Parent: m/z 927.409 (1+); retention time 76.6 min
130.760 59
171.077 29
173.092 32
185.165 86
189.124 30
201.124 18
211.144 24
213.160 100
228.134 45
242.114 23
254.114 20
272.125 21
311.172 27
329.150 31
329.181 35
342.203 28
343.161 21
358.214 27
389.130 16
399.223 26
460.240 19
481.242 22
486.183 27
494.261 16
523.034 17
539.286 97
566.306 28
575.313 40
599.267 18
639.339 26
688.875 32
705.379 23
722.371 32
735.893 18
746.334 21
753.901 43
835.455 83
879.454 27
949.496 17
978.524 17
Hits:
1) DSDAPLFY: very high, 99%
Modified residues: none; Formula: C43H58N8O15; Monoisotopic mass: 926.4022 Da; Explained intensity: 16%; Backbone bonds with an ion: 4 of 7; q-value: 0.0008; From protein: Protein-lysine N-methyltransferase SMYD4 (SMYD4, Q8IYR2); Taxon: Homo sapiens; Neutral mass: 926.402 Da
Labelled peaks:
* 329.150 = y2
* 539.286 = y4
* 389.130 = b4
* 486.183 = b5
* 599.267 = b6
* 746.334 = b7

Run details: Sample from Homo sapiens. Experimental condition: material: leukemic blasts; clinical group: acute myeloid leukemia; extract: MHC class I peptides. The peptides were measured without protease digestion. The mass spectrometer used for acquisition was Q Exactive HF.